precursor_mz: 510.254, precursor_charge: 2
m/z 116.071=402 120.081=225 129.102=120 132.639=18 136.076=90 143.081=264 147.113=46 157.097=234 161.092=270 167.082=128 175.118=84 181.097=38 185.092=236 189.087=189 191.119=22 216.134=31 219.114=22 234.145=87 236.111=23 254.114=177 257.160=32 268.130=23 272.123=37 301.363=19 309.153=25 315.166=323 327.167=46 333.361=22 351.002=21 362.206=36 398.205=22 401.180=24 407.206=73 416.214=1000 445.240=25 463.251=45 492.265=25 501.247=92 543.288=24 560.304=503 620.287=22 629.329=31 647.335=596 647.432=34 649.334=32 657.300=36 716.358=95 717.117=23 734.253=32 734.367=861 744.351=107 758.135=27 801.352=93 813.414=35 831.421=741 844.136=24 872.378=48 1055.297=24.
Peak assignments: 129.102: y1-H2O; 147.113: y1; 157.097: internal PS-CO; 161.092: a2; 167.082: internal PS-H2O; 185.092: internal PS; 189.087: b2; 216.134: y2-H2O; 234.145: y2; 254.114: internal PSS-H2O; 268.130: b3-H2O; 272.123: internal PSS; 309.153: internal PTQ-H2O; 315.166: y6-H2O^2+; 327.167: internal PTQ; 362.206: y3; 407.206: y8-H2O^2+; 416.214: y8^2+; 445.240: y4-H2O; 463.251: y4; 501.247: p-H2O^2+; 560.304: y5; 629.329: y6-H2O; 647.335: y6; 716.358: y7-H2O; 734.367: y7; 813.414: y8-H2O; 831.421: y8
Call: STPSSPTQSK
Match confidence: 99%
PTMs: none | Calculated monoisotopic mass: 1018.4931 Da | Intensity explained: 76% | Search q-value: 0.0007 | Protein match: PTS system, fructose-like IIC component (CD630_24860, Q182H2) | Order not shown by the fragments: S1-T2

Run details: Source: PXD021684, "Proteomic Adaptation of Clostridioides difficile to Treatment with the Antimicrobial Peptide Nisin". organism=Clostridioides difficile 630. Recorded for this sample: strain: 630Δerm; genotype: wild type; material: cells; medium: brain heart infusion; treatment: none (control, before nisin); time: 0 min; extract: membrane fraction; method: Q Exactive, top10 DDA. Enzymatic digestion was performed using trypsin. MS2 fragmentation method: HCD.